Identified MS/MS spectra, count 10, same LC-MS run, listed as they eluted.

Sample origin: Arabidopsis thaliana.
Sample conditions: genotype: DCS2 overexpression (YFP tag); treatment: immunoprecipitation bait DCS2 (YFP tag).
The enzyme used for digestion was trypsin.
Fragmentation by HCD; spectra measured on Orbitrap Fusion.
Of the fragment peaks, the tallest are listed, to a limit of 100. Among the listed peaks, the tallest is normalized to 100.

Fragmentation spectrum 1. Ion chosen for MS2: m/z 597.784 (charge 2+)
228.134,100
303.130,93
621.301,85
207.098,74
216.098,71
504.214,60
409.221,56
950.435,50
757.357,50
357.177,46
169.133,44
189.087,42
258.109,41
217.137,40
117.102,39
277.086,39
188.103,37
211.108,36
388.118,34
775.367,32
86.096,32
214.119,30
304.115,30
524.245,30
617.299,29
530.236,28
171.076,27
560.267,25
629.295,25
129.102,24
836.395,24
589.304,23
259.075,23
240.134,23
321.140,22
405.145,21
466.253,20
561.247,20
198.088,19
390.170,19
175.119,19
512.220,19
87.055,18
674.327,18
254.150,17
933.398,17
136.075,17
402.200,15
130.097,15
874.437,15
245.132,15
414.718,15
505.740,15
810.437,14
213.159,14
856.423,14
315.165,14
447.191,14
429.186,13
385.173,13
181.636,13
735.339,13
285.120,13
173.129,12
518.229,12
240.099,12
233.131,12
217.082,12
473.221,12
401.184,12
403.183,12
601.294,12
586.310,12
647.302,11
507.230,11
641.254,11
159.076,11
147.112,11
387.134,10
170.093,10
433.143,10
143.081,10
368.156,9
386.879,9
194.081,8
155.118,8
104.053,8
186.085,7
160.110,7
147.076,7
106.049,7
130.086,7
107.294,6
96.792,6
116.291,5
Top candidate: VQEM(+15.99)IGTVNTS
Match confidence: firm, 99%
Molecular formula: C48H83N13O20S
Labelled peaks:
228.134,b2
303.130,y3-18
207.098,y2
504.214,b4
757.357,b7-18
357.177,b3
189.087,y2-18
211.108,b2-17
775.367,b7
86.096,imm. L/I
304.115,y3-17
617.299,b5
560.267,y6-18
589.304,a5
321.140,y3
405.145,int(QEM(+15.99))
561.247,y6-17
390.170,int(EM(+15.99)I)
87.055,imm. N
674.327,b6
402.200,y4-18
874.437,b8
810.437,b8-64
856.423,b8-18
315.165,int(TVN)
447.191,int(EM(+15.99)IG)
518.229,int(QEM(+15.99)I)
403.183,y4-17
387.134,int(QEM(+15.99)-18)
104.053,imm. M
106.049,y1

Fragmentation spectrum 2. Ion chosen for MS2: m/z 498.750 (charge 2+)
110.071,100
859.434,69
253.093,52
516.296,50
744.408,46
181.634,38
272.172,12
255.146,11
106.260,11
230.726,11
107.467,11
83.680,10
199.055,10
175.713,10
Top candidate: HDIDLMPR
Match confidence: firm, 99%
Molecular formula: C42H69N13O13S
Labelled peaks:
110.071,imm. H
859.434,y7
253.093,b2
516.296,y4
744.408,y6
272.172,y2
255.146,y2-17

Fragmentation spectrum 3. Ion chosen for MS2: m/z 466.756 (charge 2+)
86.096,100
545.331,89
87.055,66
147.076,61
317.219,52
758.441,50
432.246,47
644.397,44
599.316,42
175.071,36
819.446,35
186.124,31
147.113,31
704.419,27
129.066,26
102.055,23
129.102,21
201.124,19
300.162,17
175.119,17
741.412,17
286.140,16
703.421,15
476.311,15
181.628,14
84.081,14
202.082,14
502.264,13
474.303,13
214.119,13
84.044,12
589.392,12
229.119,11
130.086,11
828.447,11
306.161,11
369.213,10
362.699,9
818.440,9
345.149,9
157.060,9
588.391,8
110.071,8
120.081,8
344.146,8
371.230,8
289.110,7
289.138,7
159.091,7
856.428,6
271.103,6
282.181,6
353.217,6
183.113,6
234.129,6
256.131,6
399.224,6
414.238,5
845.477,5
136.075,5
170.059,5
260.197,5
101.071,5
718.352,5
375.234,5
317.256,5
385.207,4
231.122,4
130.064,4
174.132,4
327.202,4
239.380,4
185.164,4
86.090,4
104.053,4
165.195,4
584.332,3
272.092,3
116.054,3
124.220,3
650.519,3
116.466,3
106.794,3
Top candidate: SSNVLDGLK
Match confidence: firm, 99%
Molecular formula: C39H69N11O15
Labelled peaks:
86.096,imm. L/I
545.331,y5
87.055,imm. N
147.076,a2
317.219,y3
758.441,y7
432.246,y4
644.397,y6
175.071,b2
186.124,int(NV-28)
147.113,y1
129.102,y1-18
201.124,int(LD-28)
741.412,y7-17
286.140,int(LDG)
84.081,imm. K-17
202.082,int(SN)
214.119,int(NV)
229.119,int(LD)
130.086,y1-17
828.447,y8-17
157.060,b2-18
271.103,b3-18
399.224,int(LDGL)
414.238,y4-18
845.477,y8
260.197,y2
385.207,int(VLDG)
327.202,int(NVL)

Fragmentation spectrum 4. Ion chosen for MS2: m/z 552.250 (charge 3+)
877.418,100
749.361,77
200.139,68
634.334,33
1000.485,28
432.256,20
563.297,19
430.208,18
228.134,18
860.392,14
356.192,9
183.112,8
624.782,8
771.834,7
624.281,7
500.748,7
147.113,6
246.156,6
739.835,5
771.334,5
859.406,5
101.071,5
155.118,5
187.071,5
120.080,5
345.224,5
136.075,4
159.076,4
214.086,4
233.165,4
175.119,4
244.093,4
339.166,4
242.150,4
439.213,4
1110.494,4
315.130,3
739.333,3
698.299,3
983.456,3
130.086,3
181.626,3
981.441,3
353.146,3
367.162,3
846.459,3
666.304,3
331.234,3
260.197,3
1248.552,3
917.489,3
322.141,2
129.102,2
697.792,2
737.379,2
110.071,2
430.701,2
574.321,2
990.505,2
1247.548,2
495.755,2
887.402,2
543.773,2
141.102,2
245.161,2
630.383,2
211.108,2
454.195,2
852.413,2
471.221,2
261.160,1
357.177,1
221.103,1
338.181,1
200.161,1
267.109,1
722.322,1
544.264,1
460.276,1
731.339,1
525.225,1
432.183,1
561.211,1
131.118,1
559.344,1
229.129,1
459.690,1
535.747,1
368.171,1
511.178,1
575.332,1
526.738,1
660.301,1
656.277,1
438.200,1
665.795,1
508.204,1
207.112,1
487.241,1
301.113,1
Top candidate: IFM(+15.99)HEEDYNEALK
Match confidence: good, 90%
Molecular formula: C73H107N17O25S
Labelled peaks:
624.782,y10^2 M+1
771.834,y12^2 M+1
624.281,y10^2
147.113,y1
739.835,y12-64^2 M+1
771.334,y12^2
120.080,imm. F
136.075,imm. Y
233.165,a2
1110.494,y9
739.333,y12-64^2
698.299,y11^2 M+1
130.086,y1-17
981.441,y8
331.234,y3
260.197,y2
1248.552,y10 M+1
129.102,y1-18
697.792,y11^2
737.379,y6
110.071,imm. H
574.321,y5
1247.548,y10
852.413,y7
261.160,b2
460.276,y4
459.690,b7^2
656.277,b5-18
665.795,y11-64^2

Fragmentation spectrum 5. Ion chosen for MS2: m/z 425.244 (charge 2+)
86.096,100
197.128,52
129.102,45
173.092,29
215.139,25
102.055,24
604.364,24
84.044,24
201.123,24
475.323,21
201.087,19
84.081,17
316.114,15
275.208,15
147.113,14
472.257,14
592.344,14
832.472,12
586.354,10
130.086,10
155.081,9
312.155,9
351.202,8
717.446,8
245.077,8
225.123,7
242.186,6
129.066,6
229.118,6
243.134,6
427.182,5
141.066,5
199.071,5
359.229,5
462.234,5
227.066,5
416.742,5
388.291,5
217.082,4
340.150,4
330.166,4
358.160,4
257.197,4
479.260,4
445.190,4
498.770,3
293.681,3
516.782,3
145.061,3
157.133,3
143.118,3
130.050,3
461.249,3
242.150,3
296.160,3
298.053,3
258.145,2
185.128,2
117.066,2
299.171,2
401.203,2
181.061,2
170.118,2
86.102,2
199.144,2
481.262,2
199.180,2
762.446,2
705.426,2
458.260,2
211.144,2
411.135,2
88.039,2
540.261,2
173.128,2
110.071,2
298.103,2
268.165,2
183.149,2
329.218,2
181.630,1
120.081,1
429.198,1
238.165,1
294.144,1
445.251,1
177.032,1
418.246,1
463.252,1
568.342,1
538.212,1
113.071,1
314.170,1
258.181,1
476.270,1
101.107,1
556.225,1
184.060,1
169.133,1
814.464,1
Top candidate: SGILQGFK
Match confidence: good, 90%
Molecular formula: C39H64N10O11
Labelled peaks:
86.096,imm. L/I
129.102,y1-18
84.044,imm. Q-17
84.081,imm. K-17
147.113,y1
592.344,y5
130.086,y1-17
351.202,y3
462.234,y4-17
479.260,y4
145.061,b2
461.249,y4-18
258.145,b3
117.066,a2
299.171,int(LQG)
762.446,y7
705.426,y6
120.081,imm. F
101.107,imm. K

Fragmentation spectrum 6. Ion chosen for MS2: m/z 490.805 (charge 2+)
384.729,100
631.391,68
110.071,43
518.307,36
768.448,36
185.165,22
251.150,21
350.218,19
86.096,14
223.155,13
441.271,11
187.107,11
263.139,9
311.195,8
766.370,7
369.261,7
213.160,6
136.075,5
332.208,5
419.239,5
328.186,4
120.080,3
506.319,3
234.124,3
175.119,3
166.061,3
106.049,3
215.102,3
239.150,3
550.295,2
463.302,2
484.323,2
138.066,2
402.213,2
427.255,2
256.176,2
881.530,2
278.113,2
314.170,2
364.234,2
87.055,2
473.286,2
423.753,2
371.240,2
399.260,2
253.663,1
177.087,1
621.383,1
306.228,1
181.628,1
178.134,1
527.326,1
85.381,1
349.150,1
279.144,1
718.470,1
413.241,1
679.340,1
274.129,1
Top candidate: VLHLVRPF
Match confidence: good, 85%
Other contenders: VIHLVRPF [speculative, 15%]
Molecular formula: C48H77N13O9
Labelled peaks (top candidate):
384.729,y6^2
631.391,y5
110.071,imm. H
518.307,y4
768.448,y6
185.165,a2
251.150,int(LH)
350.218,b3
86.096,imm. L/I
223.155,int(LH-28)
441.271,y7^2
263.139,y2
369.261,int(LVR)
213.160,b2
332.208,b3-18
419.239,y3
120.080,imm. F
506.319,int(HLVR)
463.302,b4
402.213,y3-17
256.176,int(VR)
881.530,y7
364.234,int(LHL)
399.260,b7-18^2
718.470,b6

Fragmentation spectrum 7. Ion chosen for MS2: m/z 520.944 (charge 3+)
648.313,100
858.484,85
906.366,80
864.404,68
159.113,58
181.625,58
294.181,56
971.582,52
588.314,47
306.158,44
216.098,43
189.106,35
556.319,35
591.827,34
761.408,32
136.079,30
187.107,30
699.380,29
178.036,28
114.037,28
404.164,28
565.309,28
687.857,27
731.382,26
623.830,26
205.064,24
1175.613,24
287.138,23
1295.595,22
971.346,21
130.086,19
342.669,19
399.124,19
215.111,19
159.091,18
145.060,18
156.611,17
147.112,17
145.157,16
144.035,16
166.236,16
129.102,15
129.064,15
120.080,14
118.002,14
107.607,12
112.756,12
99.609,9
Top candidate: VSGAAGM(+15.99)ISNHLLFK
Match confidence: firm, 99%
Molecular formula: C69H113N19O20S
Labelled peaks:
858.484,y7
159.113,a2
294.181,y2
971.582,y8
588.314,y10^2
216.098,int(SGA)
556.319,y10-64^2
187.107,b2
699.380,y14-64^2
687.857,y13^2
731.382,y14^2
623.830,y11^2
1175.613,y10
130.086,y1-17
147.112,y1
129.102,y1-18
120.080,imm. F

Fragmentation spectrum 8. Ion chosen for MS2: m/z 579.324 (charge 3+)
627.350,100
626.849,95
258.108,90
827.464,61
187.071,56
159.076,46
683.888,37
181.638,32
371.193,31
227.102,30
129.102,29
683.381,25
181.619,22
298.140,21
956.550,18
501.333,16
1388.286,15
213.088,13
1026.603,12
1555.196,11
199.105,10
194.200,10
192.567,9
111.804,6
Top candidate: DAALLPEAKPNDLQIK
Match confidence: good, 90%
Molecular formula: C77H130N20O25
Labelled peaks:
627.350,y11^2 M+1
626.849,y11^2
258.108,b3
827.464,y7
187.071,b2
159.076,a2
683.888,y12^2 M+1
371.193,b4
227.102,int(PE)
129.102,y1-18
683.381,y12^2
298.140,int(PEA)
501.333,y4
1026.603,y9

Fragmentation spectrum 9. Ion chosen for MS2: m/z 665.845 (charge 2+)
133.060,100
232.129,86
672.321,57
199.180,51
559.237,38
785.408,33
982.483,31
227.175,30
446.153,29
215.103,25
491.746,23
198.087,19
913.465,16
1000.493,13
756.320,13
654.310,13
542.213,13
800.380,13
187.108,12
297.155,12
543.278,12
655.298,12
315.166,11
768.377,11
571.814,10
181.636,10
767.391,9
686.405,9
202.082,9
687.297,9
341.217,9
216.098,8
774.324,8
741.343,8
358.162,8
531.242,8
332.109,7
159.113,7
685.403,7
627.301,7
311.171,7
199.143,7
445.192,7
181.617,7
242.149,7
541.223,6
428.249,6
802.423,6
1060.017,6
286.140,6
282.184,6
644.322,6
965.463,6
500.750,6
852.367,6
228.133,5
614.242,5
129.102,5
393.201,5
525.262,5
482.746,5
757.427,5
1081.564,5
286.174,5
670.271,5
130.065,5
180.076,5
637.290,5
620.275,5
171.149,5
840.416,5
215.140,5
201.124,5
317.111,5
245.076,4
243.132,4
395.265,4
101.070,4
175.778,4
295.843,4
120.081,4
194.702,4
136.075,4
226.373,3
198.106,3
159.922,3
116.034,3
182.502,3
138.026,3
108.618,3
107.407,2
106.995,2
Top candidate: IINSDEIQSVVN
Match confidence: firm, 99%
Molecular formula: C56H95N15O22
Labelled peaks:
133.060,y1
232.129,y2
672.321,b6
199.180,a2
785.408,b7
982.483,b9-18
227.175,b2
446.153,int(NSDE)
215.103,y2-17
198.087,int(QS-18)
913.465,b8
1000.493,b9
654.310,b6-18
187.108,int(SV)
297.155,int(INS-18)
543.278,b5
655.298,b6-17
315.166,int(INS)
768.377,b7-17
767.391,b7-18
202.082,int(NS)
341.217,b3
216.098,int(QS)
358.162,int(DEI)
332.109,int(SDE)
159.113,int(SV-28)
199.143,int(VV)
445.192,int(SDEI)
242.149,int(IQ)
428.249,b4
644.322,a6
228.133,int(IN)
525.262,b5-18
1081.564,b10-18
286.174,int(SVV)
171.149,int(VV-28)
215.140,int(EI-28)
317.111,int(NSD)
245.076,int(DE)
243.132,int(EI)
101.070,imm. Q
116.034,y1-17

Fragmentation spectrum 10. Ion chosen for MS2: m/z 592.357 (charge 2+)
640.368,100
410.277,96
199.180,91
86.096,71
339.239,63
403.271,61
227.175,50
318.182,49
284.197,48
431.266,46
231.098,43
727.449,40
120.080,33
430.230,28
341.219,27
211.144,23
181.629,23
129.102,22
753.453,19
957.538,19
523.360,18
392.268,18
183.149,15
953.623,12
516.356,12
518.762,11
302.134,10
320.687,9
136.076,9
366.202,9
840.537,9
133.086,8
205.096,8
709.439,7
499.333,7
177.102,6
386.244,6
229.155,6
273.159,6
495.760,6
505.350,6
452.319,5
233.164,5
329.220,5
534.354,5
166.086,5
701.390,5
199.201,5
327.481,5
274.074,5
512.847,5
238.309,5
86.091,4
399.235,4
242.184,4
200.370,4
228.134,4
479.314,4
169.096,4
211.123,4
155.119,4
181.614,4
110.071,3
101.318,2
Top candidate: ILGFIPIKAPD
Match confidence: firm, 99%
Molecular formula: C58H94N12O14
Labelled peaks:
640.368,y6
410.277,int(PIKA)
199.180,a2
86.096,imm. L/I
339.239,int(PIK)
403.271,a4
227.175,b2
318.182,int(LGF)
284.197,b3
431.266,b4
231.098,y2
120.080,imm. F
430.230,y4
211.144,int(IP)
753.453,y7
957.538,y9
183.149,int(IP-28)
953.623,b9
302.134,y3
320.687,y6^2
205.096,int(GF)
177.102,int(GF-28)
169.096,int(AP)